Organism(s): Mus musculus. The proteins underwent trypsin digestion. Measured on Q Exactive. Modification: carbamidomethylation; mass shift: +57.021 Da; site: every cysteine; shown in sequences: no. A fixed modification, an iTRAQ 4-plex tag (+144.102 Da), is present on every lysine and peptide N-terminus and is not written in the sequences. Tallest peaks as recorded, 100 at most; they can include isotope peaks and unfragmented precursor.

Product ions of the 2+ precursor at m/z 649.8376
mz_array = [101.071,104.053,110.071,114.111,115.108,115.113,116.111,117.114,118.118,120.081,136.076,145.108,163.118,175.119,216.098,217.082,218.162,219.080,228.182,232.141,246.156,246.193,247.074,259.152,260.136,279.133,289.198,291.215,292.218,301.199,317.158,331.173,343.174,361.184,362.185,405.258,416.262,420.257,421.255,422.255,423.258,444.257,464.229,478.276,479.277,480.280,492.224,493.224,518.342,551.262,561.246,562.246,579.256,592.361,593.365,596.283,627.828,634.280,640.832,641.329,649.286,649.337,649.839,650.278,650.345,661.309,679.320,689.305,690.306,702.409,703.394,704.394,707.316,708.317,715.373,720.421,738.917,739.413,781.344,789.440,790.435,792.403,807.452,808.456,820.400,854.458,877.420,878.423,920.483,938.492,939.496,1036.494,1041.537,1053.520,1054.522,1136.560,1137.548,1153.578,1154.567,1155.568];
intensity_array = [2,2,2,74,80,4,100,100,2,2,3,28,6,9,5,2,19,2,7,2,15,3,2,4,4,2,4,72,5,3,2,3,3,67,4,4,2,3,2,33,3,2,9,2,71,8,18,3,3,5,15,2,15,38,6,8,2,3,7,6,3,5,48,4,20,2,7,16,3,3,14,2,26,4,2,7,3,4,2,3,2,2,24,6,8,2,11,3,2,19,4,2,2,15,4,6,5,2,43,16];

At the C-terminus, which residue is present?
Lysine (K)

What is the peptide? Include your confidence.
TDMSQLGMK, probability 99%

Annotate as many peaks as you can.
101.071 immonium Q
104.053 immonium M
114.111 reporter ion
115.108 reporter ion
115.113 reporter ion
116.111 reporter ion
117.114 reporter ion
118.118 reporter ion isotope
145.108 tag ion
216.098 internal SQ
218.162 a1
219.080 internal MS
246.156 b1
247.074 internal DM
291.215 y1
292.218 y1 isotope
343.174 b2-H2O
361.184 b2
362.185 b2 isotope
422.255 y2
423.258 y2 isotope
464.229 a3
479.277 y3
480.280 y3 isotope
492.224 b3
493.224 b3 isotope
551.262 a4
561.246 b4-H2O
562.246 b4-H2O isotope
579.256 b4
592.361 y4
593.365 y4 isotope
640.832 precursor-H2O++
641.329 precursor-H2O++ isotope
649.839 precursor++
650.345 precursor++ isotope
679.320 a5
689.305 b5-H2O
690.306 b5-H2O isotope
703.394 y5-NH3
704.394 y5-NH3 isotope
707.316 b5
708.317 b5 isotope
720.421 y5
789.440 y6-H2O
792.403 a6
807.452 y6
808.456 y6 isotope
820.400 b6
877.420 b7
878.423 b7 isotope
920.483 y7-H2O
938.492 y7
939.496 y7 isotope
1036.494 y8-NH3
1053.520 y8
1054.522 y8 isotope